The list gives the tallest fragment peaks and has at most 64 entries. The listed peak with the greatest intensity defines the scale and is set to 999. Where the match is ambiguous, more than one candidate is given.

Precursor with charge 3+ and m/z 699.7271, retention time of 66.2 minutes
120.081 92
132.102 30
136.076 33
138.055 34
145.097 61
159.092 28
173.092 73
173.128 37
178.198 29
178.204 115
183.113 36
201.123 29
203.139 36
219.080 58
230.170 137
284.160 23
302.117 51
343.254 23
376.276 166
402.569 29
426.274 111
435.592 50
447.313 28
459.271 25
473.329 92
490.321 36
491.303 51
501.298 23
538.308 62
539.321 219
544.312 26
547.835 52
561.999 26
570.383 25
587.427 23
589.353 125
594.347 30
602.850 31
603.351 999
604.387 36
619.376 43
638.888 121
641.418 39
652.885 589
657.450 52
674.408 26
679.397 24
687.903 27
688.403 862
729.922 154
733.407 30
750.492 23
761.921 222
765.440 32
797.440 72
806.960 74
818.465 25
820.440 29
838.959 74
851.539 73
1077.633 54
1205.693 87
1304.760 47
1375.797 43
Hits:
1. [TMT6plex]-K[TMT6plex]YTPEQVAM[Oxidation]ATVTAL (99%)
Elemental formula: C88[13C]8H159N19[15N]2O28S; Calculated mass: 2096.1593 Da; Precursor mass error: +0.1 ppm; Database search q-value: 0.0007; Protein match: Fructose-bisphosphate aldolase B (Aldob, Q91Y97); Location: 243-257; Organism: Mus musculus; Measured neutral mass: 2096.159 Da; Order taken from the database: P4-E5, T11-T13
Ion assignments: [(132.10, "y1"), (136.08, "immonium Y"), (145.10, "internal-AT-CO"), (173.09, "internal-AT"), (173.13, "internal-TV-CO"), (183.11, "internal-TV-H2O"), (201.12, "internal-TV"), (203.14, "y2"), (219.08, "internal-AM[Oxidation]"), (230.17, "intact tag"), (426.27, "b3^2"), (539.32, "b5^2"), (587.43, "b1"), (594.35, "b6-H2O^2"), (603.35, "b6^2"), (652.89, "b7^2"), (679.40, "b8-H2O^2"), (688.40, "b8^2"), (750.49, "b2"), (761.92, "b9^2"), (797.44, "b10^2"), (838.96, "b11-H2O^2"), (851.54, "b3"), (1077.63, "b5"), (1205.69, "b6"), (1304.76, "b7"), (1375.80, "b8")]

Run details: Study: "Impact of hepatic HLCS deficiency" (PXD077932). This one is from Mus musculus. Experimental condition: run type: fraction series; material: liver; genotype: Hlcs floxed; time: 24 h fasted; tmt mix: eGFP-injected control and iCre-injected Hlcs liver knockout; fraction: 9. Protease for the digest: trypsin. MS instrument: Orbitrap Fusion Lumos | fragmentation: HCD.